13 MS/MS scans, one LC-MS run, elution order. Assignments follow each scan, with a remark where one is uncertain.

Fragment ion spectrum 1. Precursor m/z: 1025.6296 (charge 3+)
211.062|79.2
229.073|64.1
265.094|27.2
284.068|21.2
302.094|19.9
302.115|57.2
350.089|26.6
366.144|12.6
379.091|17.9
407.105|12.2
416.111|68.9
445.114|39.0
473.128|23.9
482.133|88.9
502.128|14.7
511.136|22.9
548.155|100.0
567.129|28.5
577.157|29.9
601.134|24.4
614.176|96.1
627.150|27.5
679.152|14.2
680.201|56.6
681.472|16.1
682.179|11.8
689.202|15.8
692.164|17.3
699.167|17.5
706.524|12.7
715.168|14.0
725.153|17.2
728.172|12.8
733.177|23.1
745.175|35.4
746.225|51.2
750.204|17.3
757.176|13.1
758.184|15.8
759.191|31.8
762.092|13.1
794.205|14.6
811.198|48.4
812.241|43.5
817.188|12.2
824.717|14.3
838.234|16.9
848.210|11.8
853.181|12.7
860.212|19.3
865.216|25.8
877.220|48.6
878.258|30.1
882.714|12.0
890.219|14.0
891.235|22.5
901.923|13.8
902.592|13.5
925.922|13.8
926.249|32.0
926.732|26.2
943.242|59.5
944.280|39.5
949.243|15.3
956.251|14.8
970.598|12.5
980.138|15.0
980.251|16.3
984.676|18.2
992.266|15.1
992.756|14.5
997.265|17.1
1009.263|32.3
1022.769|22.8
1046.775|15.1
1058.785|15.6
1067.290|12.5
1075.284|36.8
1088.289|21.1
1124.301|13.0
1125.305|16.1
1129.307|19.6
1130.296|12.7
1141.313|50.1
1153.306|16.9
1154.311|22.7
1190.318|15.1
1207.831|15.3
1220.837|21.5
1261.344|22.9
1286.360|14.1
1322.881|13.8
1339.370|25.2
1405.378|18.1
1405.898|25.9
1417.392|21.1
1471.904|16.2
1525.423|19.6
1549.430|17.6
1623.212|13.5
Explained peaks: none made
Call: none found

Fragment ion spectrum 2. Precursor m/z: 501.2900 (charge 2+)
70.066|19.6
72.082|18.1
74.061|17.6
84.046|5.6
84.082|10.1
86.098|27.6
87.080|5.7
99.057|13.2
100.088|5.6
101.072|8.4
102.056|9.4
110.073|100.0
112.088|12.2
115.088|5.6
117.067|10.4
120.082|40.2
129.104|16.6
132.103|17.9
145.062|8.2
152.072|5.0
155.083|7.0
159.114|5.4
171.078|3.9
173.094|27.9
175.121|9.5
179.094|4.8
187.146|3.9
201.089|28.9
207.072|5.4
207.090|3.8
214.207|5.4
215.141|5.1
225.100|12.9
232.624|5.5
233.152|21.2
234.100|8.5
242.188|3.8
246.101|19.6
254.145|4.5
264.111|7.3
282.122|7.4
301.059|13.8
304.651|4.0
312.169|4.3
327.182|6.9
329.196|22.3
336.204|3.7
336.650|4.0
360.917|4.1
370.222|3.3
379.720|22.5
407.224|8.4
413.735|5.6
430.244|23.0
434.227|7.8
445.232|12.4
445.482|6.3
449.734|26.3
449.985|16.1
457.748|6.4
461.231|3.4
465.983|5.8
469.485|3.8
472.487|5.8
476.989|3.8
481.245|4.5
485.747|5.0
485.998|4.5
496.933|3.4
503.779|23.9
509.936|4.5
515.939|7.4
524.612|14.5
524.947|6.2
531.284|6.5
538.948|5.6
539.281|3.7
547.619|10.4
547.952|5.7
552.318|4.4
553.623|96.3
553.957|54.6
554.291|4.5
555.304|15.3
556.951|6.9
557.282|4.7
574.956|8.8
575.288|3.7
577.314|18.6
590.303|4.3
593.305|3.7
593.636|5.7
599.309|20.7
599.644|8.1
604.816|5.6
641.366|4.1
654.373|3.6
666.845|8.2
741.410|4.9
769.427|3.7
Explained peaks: none made
Call: unassigned

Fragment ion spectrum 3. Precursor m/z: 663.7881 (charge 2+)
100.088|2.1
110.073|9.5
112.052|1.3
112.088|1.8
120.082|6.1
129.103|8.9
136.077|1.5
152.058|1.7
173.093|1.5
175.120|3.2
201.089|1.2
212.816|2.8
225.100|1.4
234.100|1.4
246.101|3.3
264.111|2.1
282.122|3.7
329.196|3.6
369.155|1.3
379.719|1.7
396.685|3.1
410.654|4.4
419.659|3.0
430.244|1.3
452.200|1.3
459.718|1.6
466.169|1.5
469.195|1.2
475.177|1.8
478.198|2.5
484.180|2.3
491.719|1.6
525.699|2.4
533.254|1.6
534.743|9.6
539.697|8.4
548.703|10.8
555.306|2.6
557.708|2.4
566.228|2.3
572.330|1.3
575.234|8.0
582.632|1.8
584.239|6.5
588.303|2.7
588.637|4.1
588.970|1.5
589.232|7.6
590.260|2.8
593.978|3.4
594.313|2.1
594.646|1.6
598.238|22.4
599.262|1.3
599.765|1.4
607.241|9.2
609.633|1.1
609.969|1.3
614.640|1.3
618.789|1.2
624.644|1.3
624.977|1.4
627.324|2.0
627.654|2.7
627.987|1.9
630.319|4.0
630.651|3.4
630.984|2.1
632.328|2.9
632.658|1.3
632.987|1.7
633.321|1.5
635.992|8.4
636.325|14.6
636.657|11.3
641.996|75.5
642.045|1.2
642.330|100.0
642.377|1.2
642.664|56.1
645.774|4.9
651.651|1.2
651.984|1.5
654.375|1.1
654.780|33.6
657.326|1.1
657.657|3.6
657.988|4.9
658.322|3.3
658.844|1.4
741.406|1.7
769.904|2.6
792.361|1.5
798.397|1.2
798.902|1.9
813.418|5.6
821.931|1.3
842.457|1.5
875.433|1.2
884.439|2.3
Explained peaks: none made
Call: no confident match

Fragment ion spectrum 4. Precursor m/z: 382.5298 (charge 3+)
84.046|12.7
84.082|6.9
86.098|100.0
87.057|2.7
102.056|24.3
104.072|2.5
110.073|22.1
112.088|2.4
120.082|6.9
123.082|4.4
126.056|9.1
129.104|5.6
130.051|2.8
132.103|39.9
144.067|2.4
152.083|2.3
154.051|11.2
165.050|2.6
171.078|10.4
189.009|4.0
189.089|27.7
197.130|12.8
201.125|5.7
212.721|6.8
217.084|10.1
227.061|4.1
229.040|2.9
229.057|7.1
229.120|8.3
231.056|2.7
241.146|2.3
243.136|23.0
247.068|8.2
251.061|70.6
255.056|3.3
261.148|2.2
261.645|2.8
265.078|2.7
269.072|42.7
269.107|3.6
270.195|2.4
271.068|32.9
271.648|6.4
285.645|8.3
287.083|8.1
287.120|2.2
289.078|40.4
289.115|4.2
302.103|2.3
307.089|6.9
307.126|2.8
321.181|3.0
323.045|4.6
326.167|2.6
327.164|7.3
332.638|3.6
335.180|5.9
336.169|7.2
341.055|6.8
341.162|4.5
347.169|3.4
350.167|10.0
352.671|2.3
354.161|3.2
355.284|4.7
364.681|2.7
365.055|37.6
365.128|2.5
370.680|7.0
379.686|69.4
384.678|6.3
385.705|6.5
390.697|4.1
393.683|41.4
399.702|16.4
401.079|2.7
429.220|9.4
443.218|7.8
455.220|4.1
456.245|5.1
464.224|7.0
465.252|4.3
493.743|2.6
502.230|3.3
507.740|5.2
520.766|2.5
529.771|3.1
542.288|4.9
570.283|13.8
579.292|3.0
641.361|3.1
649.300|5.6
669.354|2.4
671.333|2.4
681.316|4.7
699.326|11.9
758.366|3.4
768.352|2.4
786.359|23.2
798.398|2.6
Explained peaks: none made
Call: unidentified

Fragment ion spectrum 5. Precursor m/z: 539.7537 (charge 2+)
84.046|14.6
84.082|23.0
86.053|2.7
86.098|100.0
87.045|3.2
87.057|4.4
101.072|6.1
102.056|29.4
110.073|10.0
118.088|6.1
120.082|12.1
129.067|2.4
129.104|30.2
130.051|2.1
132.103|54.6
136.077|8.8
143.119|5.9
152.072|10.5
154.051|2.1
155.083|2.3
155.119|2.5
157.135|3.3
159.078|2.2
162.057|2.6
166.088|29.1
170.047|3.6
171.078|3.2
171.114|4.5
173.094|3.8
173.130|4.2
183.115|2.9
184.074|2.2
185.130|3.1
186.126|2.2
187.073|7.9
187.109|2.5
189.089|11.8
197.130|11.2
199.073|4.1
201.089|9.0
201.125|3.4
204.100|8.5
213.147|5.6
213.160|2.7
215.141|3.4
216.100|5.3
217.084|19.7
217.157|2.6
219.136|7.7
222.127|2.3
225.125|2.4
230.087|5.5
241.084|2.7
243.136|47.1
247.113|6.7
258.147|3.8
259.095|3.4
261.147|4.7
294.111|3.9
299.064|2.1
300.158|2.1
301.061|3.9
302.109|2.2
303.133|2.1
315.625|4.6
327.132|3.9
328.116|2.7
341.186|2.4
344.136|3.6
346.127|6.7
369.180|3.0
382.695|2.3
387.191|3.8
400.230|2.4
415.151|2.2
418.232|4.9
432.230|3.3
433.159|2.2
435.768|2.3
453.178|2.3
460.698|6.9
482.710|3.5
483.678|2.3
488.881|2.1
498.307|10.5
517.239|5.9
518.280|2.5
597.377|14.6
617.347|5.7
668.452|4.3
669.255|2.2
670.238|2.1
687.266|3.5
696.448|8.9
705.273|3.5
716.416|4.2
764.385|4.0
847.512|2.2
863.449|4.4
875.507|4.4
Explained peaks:
86.098,immonium L/I
132.103,y(1)
243.136,y(2)-H2O
102.056,immonium E
217.084,b(2)
84.046,immonium E-H2O
189.089,a(2)
346.127,b(3)
101.072,immonium Q
261.147,y(2)
199.073,b(2)-H2O
387.191,internal SGLE
258.147,internal SGL
705.273,b(7)
687.266,b(7)-H2O
328.116,b(3)-H2O
518.280,y(5)
415.151,b(4)-H2O
433.159,b(4)
300.158,internal GLE
303.133,internal SQS
Call: SEESQSGLEL, probability 95%

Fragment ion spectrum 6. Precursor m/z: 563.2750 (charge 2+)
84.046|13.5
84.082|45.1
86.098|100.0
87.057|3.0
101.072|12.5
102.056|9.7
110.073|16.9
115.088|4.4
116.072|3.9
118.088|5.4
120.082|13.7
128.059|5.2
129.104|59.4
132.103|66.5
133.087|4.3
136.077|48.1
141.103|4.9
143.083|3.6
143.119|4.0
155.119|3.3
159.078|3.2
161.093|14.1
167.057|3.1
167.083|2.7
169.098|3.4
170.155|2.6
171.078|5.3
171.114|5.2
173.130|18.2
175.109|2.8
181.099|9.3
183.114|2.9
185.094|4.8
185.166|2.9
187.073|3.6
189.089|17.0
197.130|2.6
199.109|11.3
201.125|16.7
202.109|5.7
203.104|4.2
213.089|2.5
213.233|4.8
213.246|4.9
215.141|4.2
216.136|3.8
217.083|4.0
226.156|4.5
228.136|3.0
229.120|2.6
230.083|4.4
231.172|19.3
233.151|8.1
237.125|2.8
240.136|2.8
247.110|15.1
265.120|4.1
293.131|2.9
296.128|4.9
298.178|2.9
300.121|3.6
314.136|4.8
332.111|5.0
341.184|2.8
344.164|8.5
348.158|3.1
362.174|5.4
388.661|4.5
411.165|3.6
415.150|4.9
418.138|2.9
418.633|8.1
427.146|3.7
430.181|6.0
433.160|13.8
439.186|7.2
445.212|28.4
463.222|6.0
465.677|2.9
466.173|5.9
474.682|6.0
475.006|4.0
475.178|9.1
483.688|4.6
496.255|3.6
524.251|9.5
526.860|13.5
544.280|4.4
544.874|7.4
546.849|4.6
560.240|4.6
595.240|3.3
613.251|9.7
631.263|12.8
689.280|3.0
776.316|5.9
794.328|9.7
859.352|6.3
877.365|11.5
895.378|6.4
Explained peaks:
86.098,immonium L/I
132.103,y(1)
136.077,immonium Y
231.172,y(2)
189.089,b(2)
161.093,a(2)
433.160,b(4)
84.046,immonium E-H2O
631.263,b(6)
877.365,b(8)-H2O
794.328,b(7)
102.056,immonium E
613.251,b(6)-H2O
344.164,internal PTY-H2O
895.378,b(8)
463.222,internal PTYT
776.316,b(7)-H2O
362.174,internal PTY
171.078,b(2)-H2O
332.111,internal SED
296.128,internal DPT-H2O
415.150,b(4)-H2O
314.136,internal DPT
300.121,b(3)-H2O
Call: TSEDPTYTVL, probability 95%

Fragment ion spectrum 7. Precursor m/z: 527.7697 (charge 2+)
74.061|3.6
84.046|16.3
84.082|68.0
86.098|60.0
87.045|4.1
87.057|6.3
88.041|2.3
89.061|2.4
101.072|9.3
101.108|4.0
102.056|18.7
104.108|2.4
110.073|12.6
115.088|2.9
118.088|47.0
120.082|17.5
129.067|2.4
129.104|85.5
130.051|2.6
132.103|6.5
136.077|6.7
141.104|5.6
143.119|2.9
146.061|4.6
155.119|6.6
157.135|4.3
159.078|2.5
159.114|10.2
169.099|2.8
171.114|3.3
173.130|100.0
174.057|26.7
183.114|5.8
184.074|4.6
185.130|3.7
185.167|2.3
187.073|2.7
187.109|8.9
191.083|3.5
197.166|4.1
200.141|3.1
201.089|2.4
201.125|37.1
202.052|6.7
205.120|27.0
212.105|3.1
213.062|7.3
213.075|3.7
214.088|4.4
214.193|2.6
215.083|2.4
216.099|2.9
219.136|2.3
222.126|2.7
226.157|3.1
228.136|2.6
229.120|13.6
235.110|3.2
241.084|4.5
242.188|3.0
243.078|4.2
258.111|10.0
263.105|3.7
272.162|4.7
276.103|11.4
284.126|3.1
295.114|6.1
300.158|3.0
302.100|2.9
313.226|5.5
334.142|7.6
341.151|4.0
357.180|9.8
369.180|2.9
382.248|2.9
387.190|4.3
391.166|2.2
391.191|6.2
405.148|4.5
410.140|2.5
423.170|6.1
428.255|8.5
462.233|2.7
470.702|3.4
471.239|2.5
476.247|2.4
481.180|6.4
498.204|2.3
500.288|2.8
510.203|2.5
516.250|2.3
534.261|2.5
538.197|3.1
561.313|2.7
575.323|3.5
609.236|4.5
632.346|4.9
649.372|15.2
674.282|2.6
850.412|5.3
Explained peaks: none made
Call: no reliable match

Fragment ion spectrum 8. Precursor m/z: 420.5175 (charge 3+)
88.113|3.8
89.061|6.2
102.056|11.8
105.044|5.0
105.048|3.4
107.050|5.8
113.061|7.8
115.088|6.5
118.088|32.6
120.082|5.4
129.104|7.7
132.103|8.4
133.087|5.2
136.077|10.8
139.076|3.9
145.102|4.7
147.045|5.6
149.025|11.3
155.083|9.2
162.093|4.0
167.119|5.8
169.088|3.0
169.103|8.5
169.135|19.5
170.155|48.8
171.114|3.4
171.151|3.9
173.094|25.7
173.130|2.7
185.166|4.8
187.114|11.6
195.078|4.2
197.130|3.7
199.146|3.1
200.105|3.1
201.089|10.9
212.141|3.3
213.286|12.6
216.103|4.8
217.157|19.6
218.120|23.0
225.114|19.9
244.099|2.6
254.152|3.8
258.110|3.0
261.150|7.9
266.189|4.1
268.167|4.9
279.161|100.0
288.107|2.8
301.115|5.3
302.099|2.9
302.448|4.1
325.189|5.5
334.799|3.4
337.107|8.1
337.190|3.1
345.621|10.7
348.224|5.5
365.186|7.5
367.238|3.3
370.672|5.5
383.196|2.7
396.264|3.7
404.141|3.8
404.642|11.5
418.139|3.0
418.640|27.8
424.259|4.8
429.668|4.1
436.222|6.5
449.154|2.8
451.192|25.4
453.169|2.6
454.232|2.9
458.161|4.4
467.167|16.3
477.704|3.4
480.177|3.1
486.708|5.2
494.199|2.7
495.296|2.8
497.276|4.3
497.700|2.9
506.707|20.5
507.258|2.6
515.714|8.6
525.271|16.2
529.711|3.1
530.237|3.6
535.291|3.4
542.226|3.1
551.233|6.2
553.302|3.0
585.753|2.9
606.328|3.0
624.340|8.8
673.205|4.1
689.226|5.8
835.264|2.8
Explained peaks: none made
Call: unidentified

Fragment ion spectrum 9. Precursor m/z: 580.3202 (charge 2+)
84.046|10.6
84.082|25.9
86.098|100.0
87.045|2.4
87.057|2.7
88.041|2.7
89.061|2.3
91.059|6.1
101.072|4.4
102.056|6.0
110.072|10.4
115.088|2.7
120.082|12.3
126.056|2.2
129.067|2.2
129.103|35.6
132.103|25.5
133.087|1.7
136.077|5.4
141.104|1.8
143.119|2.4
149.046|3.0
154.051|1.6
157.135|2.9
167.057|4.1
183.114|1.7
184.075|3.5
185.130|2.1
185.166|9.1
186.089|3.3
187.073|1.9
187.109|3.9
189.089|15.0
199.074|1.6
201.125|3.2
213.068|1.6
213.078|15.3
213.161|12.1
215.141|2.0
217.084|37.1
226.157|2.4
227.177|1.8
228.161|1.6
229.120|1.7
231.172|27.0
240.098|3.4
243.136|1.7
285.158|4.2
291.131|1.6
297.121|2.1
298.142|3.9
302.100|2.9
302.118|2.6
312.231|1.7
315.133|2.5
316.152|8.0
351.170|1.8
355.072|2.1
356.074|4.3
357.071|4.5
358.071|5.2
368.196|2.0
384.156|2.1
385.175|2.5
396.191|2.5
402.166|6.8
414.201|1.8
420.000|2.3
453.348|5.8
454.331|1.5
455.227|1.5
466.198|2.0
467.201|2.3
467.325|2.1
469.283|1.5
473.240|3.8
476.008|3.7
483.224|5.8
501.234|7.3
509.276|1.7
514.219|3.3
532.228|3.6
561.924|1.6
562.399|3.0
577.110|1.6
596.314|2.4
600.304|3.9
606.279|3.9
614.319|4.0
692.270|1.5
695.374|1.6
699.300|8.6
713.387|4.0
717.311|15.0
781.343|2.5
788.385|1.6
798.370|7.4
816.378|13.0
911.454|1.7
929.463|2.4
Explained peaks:
86.098,immonium L/I
217.084,b(2)
231.172,y(2)
132.103,y(1)
717.311,b(7)
189.089,a(2)
816.378,b(8)
213.161,y(2)-H2O
84.046,immonium E-H2O
699.300,b(7)-H2O
316.152,b(3)
798.370,b(8)-H2O
402.166,internal SEGQ
102.056,immonium E
101.072,immonium Q
285.158,internal GQV
298.142,b(3)-H2O
187.109,internal VS
532.228,b(5)
514.219,b(5)-H2O
186.089,internal GQ
201.125,internal EV-CO
385.175,b(4)-H2O
315.133,internal EGQ
929.463,b(9)
297.121,internal EGQ-H2O
187.073,internal EG
414.201,internal EGQV
229.120,internal EV
312.231,internal VLV
911.454,b(9)-H2O
788.385,a(8)
199.074,b(2)-H2O
Call: SEVSEGQVLVL, probability 98%

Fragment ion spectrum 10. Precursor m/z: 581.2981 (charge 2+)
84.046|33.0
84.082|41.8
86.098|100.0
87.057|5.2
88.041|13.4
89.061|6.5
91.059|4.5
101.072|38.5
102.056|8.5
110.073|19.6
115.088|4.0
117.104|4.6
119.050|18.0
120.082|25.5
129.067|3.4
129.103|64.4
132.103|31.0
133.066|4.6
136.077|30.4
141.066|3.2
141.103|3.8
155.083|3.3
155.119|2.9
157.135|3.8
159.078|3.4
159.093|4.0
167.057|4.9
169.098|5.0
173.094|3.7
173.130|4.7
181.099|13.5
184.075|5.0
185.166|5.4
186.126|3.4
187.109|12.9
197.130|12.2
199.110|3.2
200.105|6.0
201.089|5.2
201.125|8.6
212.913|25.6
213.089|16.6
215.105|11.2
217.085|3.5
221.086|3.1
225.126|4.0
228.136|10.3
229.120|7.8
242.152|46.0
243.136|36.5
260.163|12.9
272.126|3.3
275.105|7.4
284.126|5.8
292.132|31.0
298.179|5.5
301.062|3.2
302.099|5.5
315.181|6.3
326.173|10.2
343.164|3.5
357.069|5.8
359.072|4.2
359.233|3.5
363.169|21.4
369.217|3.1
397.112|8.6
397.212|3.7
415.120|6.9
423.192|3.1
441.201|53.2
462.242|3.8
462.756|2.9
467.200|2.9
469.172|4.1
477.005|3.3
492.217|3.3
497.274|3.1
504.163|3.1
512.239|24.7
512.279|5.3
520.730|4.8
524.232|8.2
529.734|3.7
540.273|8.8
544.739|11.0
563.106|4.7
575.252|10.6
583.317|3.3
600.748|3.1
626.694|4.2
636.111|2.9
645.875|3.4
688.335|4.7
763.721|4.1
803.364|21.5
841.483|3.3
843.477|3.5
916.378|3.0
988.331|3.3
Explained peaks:
86.098,immonium L/I
441.201,internal PDID
242.152,y(2)-H2O
101.072,immonium Q
243.136,y(2)-NH3
84.046,immonium Q-NH3
292.132,b(2)
132.103,y(1)
136.077,immonium Y
803.364,b(7)
363.169,b(3)
88.041,immonium D
260.163,y(2)
575.252,b(5)
326.173,internal PDI
540.273,internal PDIDV
275.105,b(2)-NH3
284.126,internal APD
688.335,b(6)
397.212,internal APDI
343.164,internal DVQ
359.233,y(3)
Call: YQAPDIDVQL, probability 95%

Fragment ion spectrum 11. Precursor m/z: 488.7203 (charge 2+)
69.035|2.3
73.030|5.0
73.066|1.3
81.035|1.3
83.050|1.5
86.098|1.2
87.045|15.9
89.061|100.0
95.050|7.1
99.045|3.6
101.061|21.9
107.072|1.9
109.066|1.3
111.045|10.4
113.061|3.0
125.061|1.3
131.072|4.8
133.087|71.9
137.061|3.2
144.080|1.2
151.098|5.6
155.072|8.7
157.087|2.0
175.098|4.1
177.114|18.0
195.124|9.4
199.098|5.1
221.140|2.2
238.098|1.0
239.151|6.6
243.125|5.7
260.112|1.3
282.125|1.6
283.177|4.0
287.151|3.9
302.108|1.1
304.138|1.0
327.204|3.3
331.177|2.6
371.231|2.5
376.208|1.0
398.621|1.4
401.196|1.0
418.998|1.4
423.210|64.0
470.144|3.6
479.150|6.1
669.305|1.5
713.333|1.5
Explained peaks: none made
Call: unknown

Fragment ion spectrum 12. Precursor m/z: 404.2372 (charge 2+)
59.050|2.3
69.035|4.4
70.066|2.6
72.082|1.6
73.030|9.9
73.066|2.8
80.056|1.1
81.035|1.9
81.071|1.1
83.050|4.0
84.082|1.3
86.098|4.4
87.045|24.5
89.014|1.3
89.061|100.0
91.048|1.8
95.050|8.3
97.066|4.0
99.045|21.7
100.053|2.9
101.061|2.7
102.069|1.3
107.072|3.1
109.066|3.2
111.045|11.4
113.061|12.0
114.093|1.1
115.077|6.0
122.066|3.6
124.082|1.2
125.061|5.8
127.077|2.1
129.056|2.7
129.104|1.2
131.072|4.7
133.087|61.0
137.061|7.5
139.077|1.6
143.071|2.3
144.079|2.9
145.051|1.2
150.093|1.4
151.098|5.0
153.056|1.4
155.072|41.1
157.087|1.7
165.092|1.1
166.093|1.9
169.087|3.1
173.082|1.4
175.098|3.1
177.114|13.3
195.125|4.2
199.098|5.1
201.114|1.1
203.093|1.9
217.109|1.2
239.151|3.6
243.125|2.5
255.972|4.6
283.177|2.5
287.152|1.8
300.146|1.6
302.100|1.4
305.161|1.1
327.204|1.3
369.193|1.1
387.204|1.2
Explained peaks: none made
Call: no peptide assigned

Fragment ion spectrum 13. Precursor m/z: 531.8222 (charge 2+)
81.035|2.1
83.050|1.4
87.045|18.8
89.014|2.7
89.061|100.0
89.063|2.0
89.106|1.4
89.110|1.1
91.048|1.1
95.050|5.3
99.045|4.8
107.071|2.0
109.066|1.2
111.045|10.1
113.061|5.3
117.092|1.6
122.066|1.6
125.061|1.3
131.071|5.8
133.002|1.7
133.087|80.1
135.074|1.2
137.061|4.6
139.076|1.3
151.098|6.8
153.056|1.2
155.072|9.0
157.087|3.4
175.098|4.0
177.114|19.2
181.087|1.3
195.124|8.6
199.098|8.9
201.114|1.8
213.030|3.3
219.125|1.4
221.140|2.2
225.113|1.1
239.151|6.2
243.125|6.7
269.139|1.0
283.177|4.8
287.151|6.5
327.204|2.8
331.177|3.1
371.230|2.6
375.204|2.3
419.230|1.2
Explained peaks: none made
Call: unassigned

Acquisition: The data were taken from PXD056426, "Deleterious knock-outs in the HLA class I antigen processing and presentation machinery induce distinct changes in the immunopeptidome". Material from Homo sapiens was analysed. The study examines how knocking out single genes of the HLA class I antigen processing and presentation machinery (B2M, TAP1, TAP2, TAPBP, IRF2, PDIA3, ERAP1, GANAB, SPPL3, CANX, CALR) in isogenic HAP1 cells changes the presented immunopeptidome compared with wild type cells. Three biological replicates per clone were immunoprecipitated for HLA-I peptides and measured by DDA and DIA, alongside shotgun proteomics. Sample conditions: strain: HAP1; material: cultured cells; extract: HLA class I immunopeptides (W6/32 immunoprecipitation). Take into account that no protease digestion was applied to these peptides. Spectra from Q Exactive HF, fragmentation method HCD.